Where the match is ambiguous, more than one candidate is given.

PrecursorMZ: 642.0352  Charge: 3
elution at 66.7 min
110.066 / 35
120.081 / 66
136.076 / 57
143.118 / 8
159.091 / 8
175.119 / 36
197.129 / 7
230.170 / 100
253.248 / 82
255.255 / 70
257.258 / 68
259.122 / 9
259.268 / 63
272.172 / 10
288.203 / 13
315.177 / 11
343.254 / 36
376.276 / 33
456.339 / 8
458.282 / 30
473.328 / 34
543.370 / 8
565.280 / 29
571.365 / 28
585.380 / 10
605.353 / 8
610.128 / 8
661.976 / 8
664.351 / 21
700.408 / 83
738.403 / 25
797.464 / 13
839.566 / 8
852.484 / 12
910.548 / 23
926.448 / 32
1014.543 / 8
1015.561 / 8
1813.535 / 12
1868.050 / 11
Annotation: 175.119 = y1, 738.403 = y6, 1014.543 = y8, 343.254 = b1, 456.339 = b2, 585.380 = b3, 700.408 = b4, 797.464 = b5, 910.548 = b6, 664.351 = y5-NH3, 136.076 = imm Y, 230.170 = tag ion
Likeliest peptide: [TMT6plex]-LLEDPLYLGLQQHR
Chance of being right: 99%
Alternatives: none close
Mods: a TMT 6/10/11-plex tag on the N-terminus; Molecular formula: C85[13C]4H143N22[15N]O24; Monoisotopic mass: 1923.0781 Da; Precursor mass error: +3.0 ppm; Matched intensity: 37%; Bond coverage: 8 of 13; Source protein: Malic enzyme (KIW84_046242, A0A9D4XKS9); Location: 245-258; Taxon: Pisum sativum; Observed mass: 1923.084 Da; Residues the ladder does not order: Y7-L8, G9-H13

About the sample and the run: Species of origin: Lathyrus oleraceus subsp. oleraceus. Conditions of this sample: material: seed protein isolate. The proteins were cleaved with trypsin. Mass spectrometer: Q Exactive.